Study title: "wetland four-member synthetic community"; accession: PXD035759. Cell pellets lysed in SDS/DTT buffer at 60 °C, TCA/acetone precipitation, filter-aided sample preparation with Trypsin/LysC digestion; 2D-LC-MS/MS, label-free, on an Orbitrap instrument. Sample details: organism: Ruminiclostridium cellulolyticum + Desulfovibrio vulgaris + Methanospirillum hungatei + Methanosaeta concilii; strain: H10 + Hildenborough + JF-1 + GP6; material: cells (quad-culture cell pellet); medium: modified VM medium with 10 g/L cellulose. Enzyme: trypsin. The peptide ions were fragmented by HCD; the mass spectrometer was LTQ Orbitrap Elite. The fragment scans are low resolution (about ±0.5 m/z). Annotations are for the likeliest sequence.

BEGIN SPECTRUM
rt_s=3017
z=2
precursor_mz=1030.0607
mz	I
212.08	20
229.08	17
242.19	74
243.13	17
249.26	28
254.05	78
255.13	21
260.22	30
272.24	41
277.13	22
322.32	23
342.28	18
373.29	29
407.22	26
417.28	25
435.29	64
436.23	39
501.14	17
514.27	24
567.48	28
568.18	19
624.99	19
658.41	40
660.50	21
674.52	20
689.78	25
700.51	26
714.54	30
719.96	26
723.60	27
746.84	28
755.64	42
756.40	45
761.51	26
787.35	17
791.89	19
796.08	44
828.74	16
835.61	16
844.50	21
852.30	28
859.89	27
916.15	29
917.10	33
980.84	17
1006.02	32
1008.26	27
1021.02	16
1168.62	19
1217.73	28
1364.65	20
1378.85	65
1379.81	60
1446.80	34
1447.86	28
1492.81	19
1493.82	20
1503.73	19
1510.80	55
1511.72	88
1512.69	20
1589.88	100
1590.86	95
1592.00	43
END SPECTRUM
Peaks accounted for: [(260.22, "y2 +LK"), (373.29, "y3 +L"), (660.50, "y6 +GMV"), (1168.62, "y10"), (1378.85, "y12 +PL"), (1492.81, "y13 +N"), (746.84, "y13^2"), (1589.88, "y14 +P"), (916.15, "y16^2 +LK"), (229.08, "b2 +LD"), (342.28, "b3 +L"), (567.48, "b5 +KP"), (700.51, "b12^2"), (242.19, "y2-18"), (761.51, "y7 or b7-17"), (1021.02, "parent-18^2"), (1379.81, "y12 iso1"), (1493.82, "y13 iso1"), (1590.86, "y14 iso1")]
Putative peptide: LDLKPNPLYEDTGMVLLK
Estimated probability: 99%
Modified residues: none
Formula: C94H155N21O28S
Calculated mass: 2058.1071 Da
Mass error: -0.1 ppm
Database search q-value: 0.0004
Source protein: M18 family aminopeptidase (Ccel_1926, B8I3D1)
Position in protein: 120-137
Measured neutral mass: 2058.107 Da
Order not shown by the fragments: L1-D2, P7-L8, Y9-T12, G13-V15, L17-K18